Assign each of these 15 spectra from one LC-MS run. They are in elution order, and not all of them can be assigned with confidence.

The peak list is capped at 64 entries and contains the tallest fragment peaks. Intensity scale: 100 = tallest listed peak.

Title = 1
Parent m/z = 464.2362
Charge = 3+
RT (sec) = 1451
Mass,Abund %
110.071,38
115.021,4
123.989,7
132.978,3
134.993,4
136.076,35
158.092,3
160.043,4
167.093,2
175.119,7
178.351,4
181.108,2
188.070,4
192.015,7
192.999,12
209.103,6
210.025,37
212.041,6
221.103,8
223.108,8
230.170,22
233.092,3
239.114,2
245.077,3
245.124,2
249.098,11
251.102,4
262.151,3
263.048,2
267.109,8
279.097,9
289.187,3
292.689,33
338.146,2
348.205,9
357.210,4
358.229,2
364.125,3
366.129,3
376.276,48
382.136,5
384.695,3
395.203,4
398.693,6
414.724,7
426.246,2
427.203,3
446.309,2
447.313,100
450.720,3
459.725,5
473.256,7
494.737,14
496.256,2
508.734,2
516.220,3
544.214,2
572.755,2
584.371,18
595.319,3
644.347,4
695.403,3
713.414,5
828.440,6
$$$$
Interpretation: [TMT6plex]-QDEH[Carbamidomethyl]GYISR (75%)
Assignments:
m/z 175.12: y1 +R
m/z 262.15: y2 +S
m/z 595.32: y5 +GYI
m/z 395.20: y6^2 +H[Carbamidomethyl]
m/z 459.73: y7^2 +E
m/z 358.23: b1 +[TMT6plex]-Q
m/z 473.26: b2 +D
m/z 398.69: b4^2 +EH[Carbamidomethyl]
m/z 427.20: b5^2 +G
m/z 508.73: b6^2 +Y
m/z 158.09: y1-NH3
m/z 245.12: y2-NH3
m/z 450.72: y7-H2O^2
m/z 544.21: internal-EH[Carbamidomethyl]GY
m/z 110.07: H immonium
m/z 136.08: Y immonium
m/z 230.17: whole tag

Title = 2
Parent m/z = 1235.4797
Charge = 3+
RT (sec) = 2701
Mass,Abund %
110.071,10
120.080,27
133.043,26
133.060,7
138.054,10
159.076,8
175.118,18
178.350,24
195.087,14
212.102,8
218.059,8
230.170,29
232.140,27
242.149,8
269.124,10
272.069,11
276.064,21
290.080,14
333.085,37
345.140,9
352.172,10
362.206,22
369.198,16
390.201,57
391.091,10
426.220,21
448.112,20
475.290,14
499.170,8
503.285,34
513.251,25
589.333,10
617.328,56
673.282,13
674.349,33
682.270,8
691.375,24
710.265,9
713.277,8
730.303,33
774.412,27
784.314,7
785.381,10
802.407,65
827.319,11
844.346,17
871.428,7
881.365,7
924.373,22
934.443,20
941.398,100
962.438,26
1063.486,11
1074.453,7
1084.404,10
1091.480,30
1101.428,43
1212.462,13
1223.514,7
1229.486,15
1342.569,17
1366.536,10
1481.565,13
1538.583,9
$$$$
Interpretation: [TMT6plex]-C[Carbamidomethyl]LNGQC[Carbamidomethyl]EC[Carbamidomethyl]DDGFTGADC[Carbamidomethyl]GDLQC[Carbamidomethyl]PNGC[Carbamidomethyl]SGHGR picked at isotope +1 (99%)
Residues the ladder does not order: C8-D9, F12-D19
Assignments:
m/z 175.12: y1 +R
m/z 232.14: y2 +G
m/z 369.20: y3 +H
m/z 426.22: y4 +G
m/z 513.25: y5 +S
m/z 673.28: y6 +C[Carbamidomethyl]
m/z 730.30: y7 +G
m/z 844.35: y8 +N
m/z 941.40: y9 +P
m/z 1101.43: y10 +C[Carbamidomethyl]
m/z 1229.49: y11 +Q
m/z 1342.57: y12 +L
m/z 390.20: b1 +[TMT6plex]-C[Carbamidomethyl]
m/z 503.29: b2 +L
m/z 617.33: b3 +N
m/z 674.35: b4 +G
m/z 802.41: b5 +Q
m/z 962.44: b6 +C[Carbamidomethyl]
m/z 1091.48: b7 +E
m/z 1366.54: b9 +C[Carbamidomethyl]D
m/z 1481.57: b10 +D
m/z 1538.58: b11 +G
m/z 352.17: y3-NH3
m/z 713.28: y7-NH3
m/z 827.32: y8-NH3
m/z 924.37: y9-NH3
m/z 1084.40: y10-NH3
m/z 1212.46: y11-NH3
m/z 785.38: b5-NH3
m/z 1074.45: b7-NH3
m/z 362.21: a1
m/z 475.29: a2
m/z 589.33: a3
m/z 774.41: a5
m/z 934.44: a6
m/z 1063.49: a7
m/z 159.08: internal-TG
m/z 195.09: internal-GH
m/z 212.10: internal-PN
m/z 218.06: internal-C[Carbamidomethyl]G
m/z 242.15: internal-LQ
m/z 269.12: internal-PNG
m/z 272.07: internal-C[Carbamidomethyl]E-H2O
m/z 276.06: internal-C[Carbamidomethyl]D
m/z 290.08: internal-C[Carbamidomethyl]E
m/z 333.09: internal-DC[Carbamidomethyl]G
m/z 345.14: internal-TGAD
m/z 391.09: internal-C[Carbamidomethyl]DD
m/z 448.11: internal-C[Carbamidomethyl]DDG
m/z 110.07: H immonium
m/z 120.08: F immonium
m/z 133.04: C(cam) immonium
m/z 230.17: whole tag

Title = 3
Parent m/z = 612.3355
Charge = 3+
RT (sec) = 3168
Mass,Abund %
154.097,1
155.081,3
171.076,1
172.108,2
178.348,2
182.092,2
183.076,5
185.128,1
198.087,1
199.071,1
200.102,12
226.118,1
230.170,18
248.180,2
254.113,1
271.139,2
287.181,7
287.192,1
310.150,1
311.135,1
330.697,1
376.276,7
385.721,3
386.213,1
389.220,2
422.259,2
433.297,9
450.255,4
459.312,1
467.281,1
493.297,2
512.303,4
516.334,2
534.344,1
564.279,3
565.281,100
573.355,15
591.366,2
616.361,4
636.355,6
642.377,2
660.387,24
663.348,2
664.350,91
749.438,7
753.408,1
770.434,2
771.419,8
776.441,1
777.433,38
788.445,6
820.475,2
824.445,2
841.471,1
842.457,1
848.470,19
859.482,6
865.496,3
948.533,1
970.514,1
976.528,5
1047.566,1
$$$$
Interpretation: no confident match

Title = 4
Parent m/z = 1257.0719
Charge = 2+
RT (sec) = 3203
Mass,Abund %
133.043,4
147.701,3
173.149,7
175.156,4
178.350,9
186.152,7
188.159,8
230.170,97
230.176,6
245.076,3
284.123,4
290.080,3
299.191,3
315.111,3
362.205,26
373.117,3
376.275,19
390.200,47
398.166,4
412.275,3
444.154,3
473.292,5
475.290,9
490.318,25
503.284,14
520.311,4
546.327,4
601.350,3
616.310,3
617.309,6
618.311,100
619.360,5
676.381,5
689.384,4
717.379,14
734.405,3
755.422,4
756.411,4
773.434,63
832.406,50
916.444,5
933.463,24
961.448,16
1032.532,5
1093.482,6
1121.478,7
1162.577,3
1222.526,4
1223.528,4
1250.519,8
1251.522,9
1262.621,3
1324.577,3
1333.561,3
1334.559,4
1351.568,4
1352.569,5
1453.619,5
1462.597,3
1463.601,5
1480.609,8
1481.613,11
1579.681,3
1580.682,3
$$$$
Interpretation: [TMT6plex]-C[Carbamidomethyl]LDVDEC[Carbamidomethyl]ETEVC[Carbamidomethyl]PGENK[TMT6plex] picked at isotope +1 (99%)
Residues the ladder does not order: none
Assignments:
m/z 376.28: y1 +K[TMT6plex]
m/z 490.32: y2 +N
m/z 619.36: y3 +E
m/z 676.38: y4 +G
m/z 773.43: y5 +P
m/z 933.46: y6 +C[Carbamidomethyl]
m/z 1032.53: y7 +V
m/z 1262.62: y9 +TE
m/z 390.20: b1 +[TMT6plex]-C[Carbamidomethyl]
m/z 503.28: b2 +L
m/z 618.31: b3 +D
m/z 717.38: b4 +V
m/z 832.41: b5 +D
m/z 961.45: b6 +E
m/z 1121.48: b7 +C[Carbamidomethyl]
m/z 1250.52: b8 +E
m/z 1351.57: b9 +T
m/z 1480.61: b10 +E
m/z 1579.68: b11 +V
m/z 473.29: y2-NH3
m/z 601.35: y3-H2O
m/z 755.42: y5-H2O
m/z 756.41: y5-NH3
m/z 916.44: y6-NH3
m/z 1333.56: b9-H2O
m/z 1462.60: b10-H2O
m/z 362.21: a1
m/z 475.29: a2
m/z 689.38: a4
m/z 1093.48: a7
m/z 1222.53: a8
m/z 245.08: internal-DE
m/z 284.12: internal-PGE
m/z 290.08: internal-EC[Carbamidomethyl]
m/z 315.11: internal-C[Carbamidomethyl]PG
m/z 398.17: internal-PGEN
m/z 444.15: internal-C[Carbamidomethyl]PGE
m/z 133.04: C(cam) immonium
m/z 230.17: whole tag
m/z 1223.53: a8 isotope
m/z 1251.52: b8 isotope
m/z 1334.56: b9-H2O isotope
m/z 1352.57: b9 isotope
m/z 1463.60: b10-H2O isotope
m/z 1481.61: b10 isotope
m/z 1580.68: b11 isotope

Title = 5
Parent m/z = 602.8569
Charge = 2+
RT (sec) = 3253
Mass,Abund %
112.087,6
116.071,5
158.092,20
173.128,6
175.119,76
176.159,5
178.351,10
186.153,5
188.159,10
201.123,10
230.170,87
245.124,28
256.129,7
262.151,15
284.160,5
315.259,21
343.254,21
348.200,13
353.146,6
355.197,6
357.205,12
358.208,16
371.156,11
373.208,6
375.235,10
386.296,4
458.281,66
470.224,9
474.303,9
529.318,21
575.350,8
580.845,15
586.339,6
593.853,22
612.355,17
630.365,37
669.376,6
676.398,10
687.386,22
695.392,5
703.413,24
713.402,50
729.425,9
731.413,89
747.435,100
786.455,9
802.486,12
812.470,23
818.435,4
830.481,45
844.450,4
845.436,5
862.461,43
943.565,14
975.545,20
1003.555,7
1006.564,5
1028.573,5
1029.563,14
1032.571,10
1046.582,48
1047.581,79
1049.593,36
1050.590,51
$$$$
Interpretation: [TMT6plex]-LDATTVLSR (99%)
Peptide ends: one end was not made by the enzyme; Residues the ladder does not order: none
Assignments:
m/z 175.12: y1 +R
m/z 262.15: y2 +S
m/z 375.24: y3 +L
m/z 474.30: y4 +V
m/z 575.35: y5 +T
m/z 676.40: y6 +T
m/z 747.44: y7 +A
m/z 862.46: y8 +D
m/z 343.25: b1 +[TMT6plex]-L
m/z 458.28: b2 +D
m/z 529.32: b3 +A
m/z 630.37: b4 +T
m/z 731.41: b5 +T
m/z 830.48: b6 +V
m/z 943.57: b7 +L
m/z 158.09: y1-NH3
m/z 245.12: y2-NH3
m/z 358.21: y3-NH3
m/z 729.43: y7-H2O
m/z 844.45: y8-H2O
m/z 845.44: y8-NH3
m/z 612.36: b4-H2O
m/z 713.40: b5-H2O
m/z 812.47: b6-H2O
m/z 315.26: a1
m/z 703.41: a5
m/z 802.49: a6
m/z 593.85: precursor-H2O^2
m/z 173.13: internal-TV-CO
m/z 201.12: internal-TV
m/z 373.21: internal-ATTV
m/z 112.09: R-NH3 immonium
m/z 230.17: whole tag

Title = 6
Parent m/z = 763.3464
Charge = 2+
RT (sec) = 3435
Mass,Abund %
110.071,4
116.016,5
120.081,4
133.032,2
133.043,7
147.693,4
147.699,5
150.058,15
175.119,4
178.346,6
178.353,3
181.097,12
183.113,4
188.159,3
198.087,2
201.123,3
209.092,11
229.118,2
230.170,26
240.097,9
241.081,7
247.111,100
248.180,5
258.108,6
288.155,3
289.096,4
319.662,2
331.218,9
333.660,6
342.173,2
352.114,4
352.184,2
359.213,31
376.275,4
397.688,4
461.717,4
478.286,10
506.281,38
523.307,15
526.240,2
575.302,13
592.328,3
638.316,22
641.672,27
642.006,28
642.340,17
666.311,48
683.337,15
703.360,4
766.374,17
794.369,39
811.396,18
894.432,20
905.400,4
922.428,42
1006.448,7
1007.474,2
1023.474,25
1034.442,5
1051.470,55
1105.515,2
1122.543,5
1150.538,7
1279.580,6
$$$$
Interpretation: [TMT6plex]-EFC[Carbamidomethyl]QQEVEPM (99%)
Peptide ends: one end was not made by the enzyme; Residues the ladder does not order: none
Assignments:
m/z 150.06: y1 +M
m/z 247.11: y2 +P
m/z 359.21: b1 +[TMT6plex]-E
m/z 506.28: b2 +F
m/z 666.31: b3 +C[Carbamidomethyl]
m/z 794.37: b4 +Q
m/z 922.43: b5 +Q
m/z 1051.47: b6 +E
m/z 1150.54: b7 +V
m/z 1279.58: b8 +E
m/z 905.40: b5-NH3
m/z 1034.44: b6-NH3
m/z 331.22: a1
m/z 478.29: a2
m/z 638.32: a3
m/z 766.37: a4
m/z 894.43: a5
m/z 1023.47: a6
m/z 1122.54: a7
m/z 201.12: internal-EV-CO
m/z 229.12: internal-EV
m/z 240.10: internal-QE-H2O
m/z 258.11: internal-QE
m/z 289.10: internal-C[Carbamidomethyl]Q
m/z 120.08: F immonium
m/z 133.04: C(cam) immonium
m/z 230.17: whole tag

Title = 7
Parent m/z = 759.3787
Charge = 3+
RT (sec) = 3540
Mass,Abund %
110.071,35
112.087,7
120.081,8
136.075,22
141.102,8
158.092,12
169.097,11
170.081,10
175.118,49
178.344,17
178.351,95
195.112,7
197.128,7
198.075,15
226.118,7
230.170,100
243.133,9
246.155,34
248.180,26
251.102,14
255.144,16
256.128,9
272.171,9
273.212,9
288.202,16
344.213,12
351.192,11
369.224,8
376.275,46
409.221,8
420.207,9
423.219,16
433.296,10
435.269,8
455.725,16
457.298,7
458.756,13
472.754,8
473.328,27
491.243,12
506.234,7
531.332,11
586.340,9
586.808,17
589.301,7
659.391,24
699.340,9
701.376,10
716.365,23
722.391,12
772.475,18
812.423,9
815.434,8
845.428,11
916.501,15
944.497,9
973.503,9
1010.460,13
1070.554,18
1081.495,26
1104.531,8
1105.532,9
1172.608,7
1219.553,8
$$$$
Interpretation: [TMT6plex]-RAEDGSVIDYELIDQD[Dehydrated]AR (45%) or [TMT6plex]-RAEDGSVIDYELID[Dehydrated]QDAR (40%)
The doubt is over which residue is modified.
Assignments, assuming the first:
m/z 175.12: y1 +R
m/z 246.16: y2 +A
m/z 699.34: y6
m/z 812.42: y7 +L
m/z 1104.53: y9 +YE
m/z 1219.55: y10 +D
m/z 701.38: b4
m/z 351.19: b4^2
m/z 845.43: b6 +GS
m/z 423.22: b6^2
m/z 944.50: b7 +V
m/z 472.75: b7^2
m/z 1172.61: b9 +ID
m/z 586.81: b9^2
m/z 158.09: y1-NH3
m/z 916.50: a7
m/z 112.09: R-NH3 immonium
m/z 136.08: Y immonium
m/z 230.17: whole tag
m/z 1105.53: y9 isotope

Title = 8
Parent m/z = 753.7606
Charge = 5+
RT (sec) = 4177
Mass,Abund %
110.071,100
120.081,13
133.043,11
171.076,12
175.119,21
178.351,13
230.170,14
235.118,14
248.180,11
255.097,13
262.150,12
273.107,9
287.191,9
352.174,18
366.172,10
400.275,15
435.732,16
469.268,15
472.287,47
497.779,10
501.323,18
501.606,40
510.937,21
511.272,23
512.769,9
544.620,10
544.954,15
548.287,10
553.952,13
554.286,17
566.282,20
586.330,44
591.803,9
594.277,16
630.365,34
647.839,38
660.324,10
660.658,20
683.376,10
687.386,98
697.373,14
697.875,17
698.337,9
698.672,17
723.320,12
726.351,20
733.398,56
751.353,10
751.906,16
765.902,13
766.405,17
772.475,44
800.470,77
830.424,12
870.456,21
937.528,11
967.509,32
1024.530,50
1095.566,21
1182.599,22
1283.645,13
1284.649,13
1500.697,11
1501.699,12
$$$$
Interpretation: [TMT6plex]-GLTEGLHGFH[Oxidation]VHEFGDNTAGC[Carbamidomethyl]TSAGPHFNPLSR (75%)
Assignments:
m/z 175.12: y1 +R
m/z 262.15: y2 +S
m/z 472.29: y4 +PL
m/z 586.33: y5 +N
m/z 733.40: y6 +F
m/z 870.46: y7 +H
m/z 435.73: y7^2
m/z 967.51: y8 +P
m/z 1024.53: y9 +G
m/z 512.77: y9^2
m/z 1095.57: y10 +A
m/z 548.29: y10^2
m/z 1182.60: y11 +S
m/z 591.80: y11^2
m/z 1283.65: y12 +T
m/z 1500.70: y14 +GC[Carbamidomethyl]
m/z 287.19: b1 +[TMT6plex]-G
m/z 400.28: b2 +L
m/z 501.32: b3 +T
m/z 630.37: b4 +E
m/z 687.39: b5 +G
m/z 800.47: b6 +L
m/z 937.53: b7 +H
m/z 469.27: b7^2
m/z 497.78: b8^2 +G
m/z 647.84: b10^2 +FH[Oxidation]
m/z 697.37: b11^2 +V
m/z 765.90: b12^2 +H
m/z 510.94: b12^3
m/z 830.42: b13^2 +E
m/z 553.95: b13^3
m/z 660.32: b16^3 +FGD
m/z 698.34: b17^3 +N
m/z 772.48: a6
m/z 235.12: internal-PH
m/z 110.07: H immonium
m/z 120.08: F immonium
m/z 133.04: C(cam) immonium
m/z 230.17: whole tag
m/z 511.27: b12^3 isotope
m/z 554.29: b13^3 isotope
m/z 660.66: b16^3 isotope
m/z 697.88: b11^2 isotope
m/z 698.67: b17^3 isotope
m/z 766.41: b12^2 isotope
m/z 1284.65: y12 isotope
m/z 1501.70: y14 isotope

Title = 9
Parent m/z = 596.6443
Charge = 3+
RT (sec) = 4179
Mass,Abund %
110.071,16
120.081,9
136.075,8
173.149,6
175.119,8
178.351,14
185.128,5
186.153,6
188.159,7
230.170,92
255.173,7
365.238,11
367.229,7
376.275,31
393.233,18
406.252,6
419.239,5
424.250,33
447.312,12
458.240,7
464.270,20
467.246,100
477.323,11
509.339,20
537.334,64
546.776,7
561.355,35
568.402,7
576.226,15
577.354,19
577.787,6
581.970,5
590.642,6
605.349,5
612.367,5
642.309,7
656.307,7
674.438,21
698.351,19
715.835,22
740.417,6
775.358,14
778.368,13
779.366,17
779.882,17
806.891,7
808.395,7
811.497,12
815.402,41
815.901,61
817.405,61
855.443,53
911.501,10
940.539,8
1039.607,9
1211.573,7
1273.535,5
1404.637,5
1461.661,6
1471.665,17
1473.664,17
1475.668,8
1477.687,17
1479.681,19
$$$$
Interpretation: [TMT6plex]-YALYDASFETK[TMT6plex] with a sodium ion in place of a proton (+21.982 Da) (unlocalised) (90%)
Assignments:
m/z 376.28: y1 +K[TMT6plex]
m/z 477.32: y2 +T
m/z 467.25: y6^2
m/z 1211.57: y8 +YD
m/z 698.35: y10^2 +AL
m/z 393.23: b1 +[TMT6plex]-Y
m/z 464.27: b2 +A
m/z 577.35: b3 +L
m/z 740.42: b4 +Y
m/z 855.44: b5 +D
m/z 458.24: y6-H2O^2
m/z 365.24: a1
m/z 590.64: precursor-H2O^3
m/z 120.08: F immonium
m/z 136.08: Y immonium
m/z 230.17: whole tag

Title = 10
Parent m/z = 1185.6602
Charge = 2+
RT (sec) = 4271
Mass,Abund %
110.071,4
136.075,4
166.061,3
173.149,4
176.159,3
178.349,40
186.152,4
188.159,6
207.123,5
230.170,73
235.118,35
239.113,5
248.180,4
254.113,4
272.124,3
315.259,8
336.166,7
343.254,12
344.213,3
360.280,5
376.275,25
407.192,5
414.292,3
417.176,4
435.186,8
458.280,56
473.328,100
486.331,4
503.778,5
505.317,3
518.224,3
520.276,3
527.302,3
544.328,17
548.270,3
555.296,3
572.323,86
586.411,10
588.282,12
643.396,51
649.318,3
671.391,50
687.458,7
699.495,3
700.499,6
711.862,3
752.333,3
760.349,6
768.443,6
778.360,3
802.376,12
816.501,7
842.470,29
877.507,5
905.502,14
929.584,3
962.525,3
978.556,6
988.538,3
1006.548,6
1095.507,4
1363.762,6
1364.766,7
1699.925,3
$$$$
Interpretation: [TMT6plex]-LDNVPHTPSSYIETLPK[TMT6plex] picked at isotope +1 (99%)
Residues the ladder does not order: P8-Y11
Assignments:
m/z 376.28: y1 +K[TMT6plex]
m/z 473.33: y2 +P
m/z 586.41: y3 +L
m/z 687.46: y4 +T
m/z 816.50: y5 +E
m/z 929.58: y6 +I
m/z 1363.76: y10
m/z 343.25: b1 +[TMT6plex]-L
m/z 458.28: b2 +D
m/z 572.32: b3 +N
m/z 671.39: b4 +V
m/z 768.44: b5 +P
m/z 905.50: b6 +H
m/z 1006.55: b7 +T
m/z 555.30: b3-NH3
m/z 988.54: b7-H2O
m/z 711.86: b11-H2O^2
m/z 315.26: a1
m/z 544.33: a3
m/z 643.40: a4
m/z 877.51: a6
m/z 978.56: a7
m/z 207.12: internal-PH-CO
m/z 235.12: internal-PH
m/z 239.11: internal-HT
m/z 254.11: internal-PSS-H2O
m/z 272.12: internal-PSS
m/z 336.17: internal-PHT
m/z 435.19: internal-PSSY
m/z 548.27: internal-PSSYI
m/z 110.07: H immonium
m/z 136.08: Y immonium
m/z 230.17: whole tag
m/z 1364.77: y10 isotope

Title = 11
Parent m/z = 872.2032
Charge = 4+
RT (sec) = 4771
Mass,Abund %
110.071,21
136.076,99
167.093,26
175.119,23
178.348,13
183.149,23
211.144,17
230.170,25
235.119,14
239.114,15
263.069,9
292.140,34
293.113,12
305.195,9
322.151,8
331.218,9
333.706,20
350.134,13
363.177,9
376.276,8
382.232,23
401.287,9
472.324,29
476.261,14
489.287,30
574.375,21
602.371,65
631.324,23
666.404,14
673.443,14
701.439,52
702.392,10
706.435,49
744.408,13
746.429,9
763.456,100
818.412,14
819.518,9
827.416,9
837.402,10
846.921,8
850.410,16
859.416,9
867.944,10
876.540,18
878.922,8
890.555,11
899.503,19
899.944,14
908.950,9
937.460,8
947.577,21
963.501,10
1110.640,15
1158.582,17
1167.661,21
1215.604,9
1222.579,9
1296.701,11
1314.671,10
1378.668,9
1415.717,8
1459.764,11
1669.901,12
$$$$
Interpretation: [TMT6plex]-TTGIVM[Oxidation]DSGDGVTHTVPIYEGYALPH[Carbamidomethyl]AILR (75%)
Assignments:
m/z 175.12: y1 +R
m/z 401.29: y3 +IL
m/z 472.32: y4 +A
m/z 666.40: y5 +H[Carbamidomethyl]
m/z 333.71: y5^2
m/z 763.46: y6 +P
m/z 382.23: y6^2
m/z 876.54: y7 +L
m/z 947.58: y8 +A
m/z 1110.64: y9 +Y
m/z 1167.66: y10 +G
m/z 1296.70: y11 +E
m/z 1459.76: y12 +Y
m/z 1669.90: y14 +PI
m/z 331.22: b1 +[TMT6plex]-T
m/z 489.29: b3 +TG
m/z 602.37: b4 +I
m/z 701.44: b5 +V
m/z 963.50: b7 +M[Oxidation]D
m/z 1222.58: b10 +SGD
m/z 1378.67: b12 +GV
m/z 859.42: b15^2 +THT
m/z 908.95: b16^2 +V
m/z 746.43: y6-NH3
m/z 899.50: b7-CH4SO
m/z 1158.58: b10-CH4SO
m/z 1215.60: b11-CH4SO
m/z 1314.67: b12-CH4SO
m/z 1415.72: b13-CH4SO
m/z 850.41: b15-H2O^2
m/z 899.94: b16-H2O^2
m/z 574.38: a4
m/z 673.44: a5
m/z 867.94: precursor-NH3^4
m/z 183.15: internal-PI-CO
m/z 211.14: internal-PI
m/z 239.11: internal-TH
m/z 263.07: internal-M[Oxidation]D
m/z 292.14: internal-PH[Carbamidomethyl]
m/z 293.11: internal-YE
m/z 350.13: internal-YEG
m/z 363.18: internal-PH[Carbamidomethyl]A
m/z 476.26: internal-ALPH[Carbamidomethyl]
m/z 110.07: H immonium
m/z 136.08: Y immonium
m/z 230.17: whole tag

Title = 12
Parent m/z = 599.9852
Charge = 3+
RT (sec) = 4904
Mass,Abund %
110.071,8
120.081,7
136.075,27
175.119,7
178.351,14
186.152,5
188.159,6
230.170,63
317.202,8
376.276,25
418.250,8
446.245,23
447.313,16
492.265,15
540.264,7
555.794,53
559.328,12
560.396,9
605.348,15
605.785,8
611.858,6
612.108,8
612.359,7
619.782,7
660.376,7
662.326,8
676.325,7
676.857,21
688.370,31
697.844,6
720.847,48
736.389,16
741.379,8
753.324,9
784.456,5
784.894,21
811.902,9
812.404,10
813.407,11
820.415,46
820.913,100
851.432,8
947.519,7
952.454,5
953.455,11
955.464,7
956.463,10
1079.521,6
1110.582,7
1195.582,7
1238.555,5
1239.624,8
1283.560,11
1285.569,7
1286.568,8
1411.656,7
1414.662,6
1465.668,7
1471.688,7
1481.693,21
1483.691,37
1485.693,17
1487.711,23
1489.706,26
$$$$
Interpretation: unassigned

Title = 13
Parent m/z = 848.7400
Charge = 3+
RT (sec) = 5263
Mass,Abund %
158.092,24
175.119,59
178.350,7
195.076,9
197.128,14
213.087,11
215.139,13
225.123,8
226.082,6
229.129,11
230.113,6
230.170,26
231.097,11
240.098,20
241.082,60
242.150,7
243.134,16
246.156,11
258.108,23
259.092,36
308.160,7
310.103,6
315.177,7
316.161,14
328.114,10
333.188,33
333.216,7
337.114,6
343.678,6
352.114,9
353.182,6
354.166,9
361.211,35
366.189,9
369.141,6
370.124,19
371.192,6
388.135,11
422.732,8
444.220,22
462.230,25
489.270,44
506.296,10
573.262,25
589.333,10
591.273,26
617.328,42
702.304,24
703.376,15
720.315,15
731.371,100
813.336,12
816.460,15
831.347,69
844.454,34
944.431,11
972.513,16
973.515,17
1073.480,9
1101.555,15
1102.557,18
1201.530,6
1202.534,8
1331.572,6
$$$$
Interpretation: none found

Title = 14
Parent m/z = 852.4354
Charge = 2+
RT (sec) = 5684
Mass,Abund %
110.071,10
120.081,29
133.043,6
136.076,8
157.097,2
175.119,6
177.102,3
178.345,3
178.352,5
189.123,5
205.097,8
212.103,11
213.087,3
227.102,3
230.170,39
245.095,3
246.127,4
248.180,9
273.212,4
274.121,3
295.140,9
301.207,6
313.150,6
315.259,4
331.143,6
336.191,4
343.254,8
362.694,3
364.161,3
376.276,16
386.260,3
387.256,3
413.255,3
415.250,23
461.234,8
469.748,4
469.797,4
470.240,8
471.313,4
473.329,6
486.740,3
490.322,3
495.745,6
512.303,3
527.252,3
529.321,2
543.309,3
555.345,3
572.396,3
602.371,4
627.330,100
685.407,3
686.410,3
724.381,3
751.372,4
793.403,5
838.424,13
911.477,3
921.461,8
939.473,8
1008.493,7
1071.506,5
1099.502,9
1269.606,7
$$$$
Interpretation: [TMT6plex]-ANPDPNTC[Carbamidomethyl]LGVFGL (99%)
Peptide ends: one end was not made by the enzyme; Residues the ladder does not order: L9-G10, G13-L14
Assignments:
m/z 189.12: y2 +GL
m/z 336.19: y3 +F
m/z 301.21: b1 +[TMT6plex]-A
m/z 415.25: b2 +N
m/z 512.30: b3 +P
m/z 627.33: b4 +D
m/z 724.38: b5 +P
m/z 838.42: b6 +N
m/z 939.47: b7 +T
m/z 1099.50: b8 +C[Carbamidomethyl]
m/z 1269.61: b10 +LG
m/z 921.46: b7-H2O
m/z 273.21: a1
m/z 387.26: a2
m/z 911.48: a7
m/z 1071.51: a8
m/z 157.10: internal-GV
m/z 177.10: internal-FG-CO
m/z 205.10: internal-FG
m/z 212.10: internal-NP
m/z 213.09: internal-PD
m/z 246.13: internal-C[Carbamidomethyl]L-CO
m/z 274.12: internal-C[Carbamidomethyl]L
m/z 295.14: internal-PNT-H2O
m/z 313.15: internal-PNT
m/z 331.14: internal-C[Carbamidomethyl]LG
m/z 120.08: F immonium
m/z 133.04: C(cam) immonium
m/z 230.17: whole tag

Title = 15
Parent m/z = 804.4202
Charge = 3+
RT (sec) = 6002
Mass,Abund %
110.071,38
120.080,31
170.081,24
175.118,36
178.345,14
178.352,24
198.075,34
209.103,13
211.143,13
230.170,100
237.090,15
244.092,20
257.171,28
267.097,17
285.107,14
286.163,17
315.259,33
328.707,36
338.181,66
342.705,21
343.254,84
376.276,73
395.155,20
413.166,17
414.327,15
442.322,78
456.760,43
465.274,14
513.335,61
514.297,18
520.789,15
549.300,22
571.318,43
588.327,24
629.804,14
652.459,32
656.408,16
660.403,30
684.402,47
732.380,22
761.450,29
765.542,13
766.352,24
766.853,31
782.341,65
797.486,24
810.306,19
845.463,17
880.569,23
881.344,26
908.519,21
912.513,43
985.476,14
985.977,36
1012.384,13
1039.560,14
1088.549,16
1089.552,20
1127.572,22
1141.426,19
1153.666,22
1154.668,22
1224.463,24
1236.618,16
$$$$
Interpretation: [TMT6plex]-LVPLLDTGDIIIDGGNSEYR, carrying a sodium ion in place of a proton (+21.982 Da) at an undetermined site (40%)
Assignments:
m/z 175.12: y1 +R
m/z 338.18: y2 +Y
m/z 782.34: y7
m/z 1236.62: y11
m/z 766.35: y14^2 +TGD[Cation:Na]
m/z 985.48: y18^2
m/z 343.25: b1 +[TMT6plex]-L
m/z 442.32: b2 +V
m/z 652.46: b4 +PL
m/z 765.54: b5 +L
m/z 880.57: b6 +D
m/z 315.26: a1
m/z 414.33: a2
m/z 230.17: whole tag
m/z 766.85: y14^2 isotope

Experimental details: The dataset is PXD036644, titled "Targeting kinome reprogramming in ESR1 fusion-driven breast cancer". Species in the dataset: Homo sapiens and Mus musculus. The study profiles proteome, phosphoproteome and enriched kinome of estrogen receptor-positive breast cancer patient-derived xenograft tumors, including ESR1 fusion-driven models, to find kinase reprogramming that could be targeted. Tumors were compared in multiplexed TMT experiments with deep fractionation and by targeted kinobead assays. Experimental condition: material: patient-derived xenograft tumor; clinical group: ER-positive breast cancer; fraction: 05. Proteolysis: trypsin. Instrument used: LTQ Orbitrap. Fragmentation used: HCD.